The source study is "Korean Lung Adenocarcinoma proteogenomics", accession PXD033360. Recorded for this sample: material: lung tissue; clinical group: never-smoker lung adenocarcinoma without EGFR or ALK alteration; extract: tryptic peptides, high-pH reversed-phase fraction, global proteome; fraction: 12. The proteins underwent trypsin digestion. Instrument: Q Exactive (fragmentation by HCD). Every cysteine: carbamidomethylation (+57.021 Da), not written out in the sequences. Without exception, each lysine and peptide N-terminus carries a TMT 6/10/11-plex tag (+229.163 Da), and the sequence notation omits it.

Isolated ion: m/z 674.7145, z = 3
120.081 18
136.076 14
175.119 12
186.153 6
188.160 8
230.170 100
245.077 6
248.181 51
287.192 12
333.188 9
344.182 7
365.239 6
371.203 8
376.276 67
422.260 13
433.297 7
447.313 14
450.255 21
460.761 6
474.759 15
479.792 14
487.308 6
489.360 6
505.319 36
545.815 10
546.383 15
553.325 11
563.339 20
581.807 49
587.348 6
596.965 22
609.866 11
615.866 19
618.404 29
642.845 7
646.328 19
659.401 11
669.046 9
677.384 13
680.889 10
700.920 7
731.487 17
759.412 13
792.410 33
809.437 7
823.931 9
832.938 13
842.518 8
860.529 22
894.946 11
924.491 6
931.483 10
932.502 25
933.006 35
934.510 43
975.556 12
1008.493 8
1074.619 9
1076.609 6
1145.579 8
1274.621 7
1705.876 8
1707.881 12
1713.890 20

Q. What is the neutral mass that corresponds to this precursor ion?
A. It is 2021.122 Da, since (m/z − 1.00728) × 3 gives that value.

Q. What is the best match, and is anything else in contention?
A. GYLNDRVDELLEK
Conf.: 0.99

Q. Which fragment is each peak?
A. y1 at 376.28; y2 at 505.32; y3 at 618.40; y4 at 731.49; y5 at 860.53; y6 at 975.56; y7 at 1074.62; y8²⁺ at 615.87; b1 at 287.19; b2 at 450.26; b3 at 563.34; b4 at 677.38; b5 at 792.41; b6²⁺ at 474.76; b8²⁺ at 581.81; b9²⁺ at 646.33; b11²⁺ at 759.41; b12²⁺ at 823.93; y2-H2O at 487.31; y5-H2O at 842.52; b6-NH3 at 931.48; b8-NH3 at 1145.58; b9-NH3 at 1274.62; a2 at 422.26; internal DE at 245.08; internal DRV at 371.20; imm(Y) at 136.08; cleaved tag at 230.17